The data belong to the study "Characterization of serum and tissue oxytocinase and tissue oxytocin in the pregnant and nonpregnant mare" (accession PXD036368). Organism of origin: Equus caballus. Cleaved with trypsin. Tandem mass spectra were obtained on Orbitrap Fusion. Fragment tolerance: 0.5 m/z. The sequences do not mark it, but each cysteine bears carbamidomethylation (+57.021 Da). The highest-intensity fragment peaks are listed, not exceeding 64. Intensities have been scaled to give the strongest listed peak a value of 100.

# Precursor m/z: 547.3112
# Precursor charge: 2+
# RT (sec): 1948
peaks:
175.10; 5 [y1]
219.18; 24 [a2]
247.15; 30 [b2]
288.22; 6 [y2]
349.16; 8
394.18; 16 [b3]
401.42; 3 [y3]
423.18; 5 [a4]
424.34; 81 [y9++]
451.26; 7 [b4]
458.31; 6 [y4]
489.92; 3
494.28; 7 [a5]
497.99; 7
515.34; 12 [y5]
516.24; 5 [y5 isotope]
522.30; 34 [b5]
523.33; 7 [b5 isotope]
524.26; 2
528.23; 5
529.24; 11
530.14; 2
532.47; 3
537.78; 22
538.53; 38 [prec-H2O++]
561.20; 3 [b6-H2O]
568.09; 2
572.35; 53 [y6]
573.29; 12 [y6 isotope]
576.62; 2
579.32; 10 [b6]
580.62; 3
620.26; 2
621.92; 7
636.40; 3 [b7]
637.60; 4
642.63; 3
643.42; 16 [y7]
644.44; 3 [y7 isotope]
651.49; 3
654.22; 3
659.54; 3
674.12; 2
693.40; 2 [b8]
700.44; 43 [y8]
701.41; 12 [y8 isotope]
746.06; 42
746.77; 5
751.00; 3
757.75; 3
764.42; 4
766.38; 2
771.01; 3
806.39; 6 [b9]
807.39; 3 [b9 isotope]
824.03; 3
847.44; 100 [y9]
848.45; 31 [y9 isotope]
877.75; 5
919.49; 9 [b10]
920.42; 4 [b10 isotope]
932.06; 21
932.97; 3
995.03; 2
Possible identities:
1. VFFGAGGGIIR, 99%
Mods: none | Chemical formula: C52H80N14O12 | Monoisotopic mass: 1092.6080 Da | Precursor mass error: -0.2 ppm | Share of listed intensity explained: 75% | Cleavages seen: 9 of 10 | Precursor neutral mass: 1092.608 Da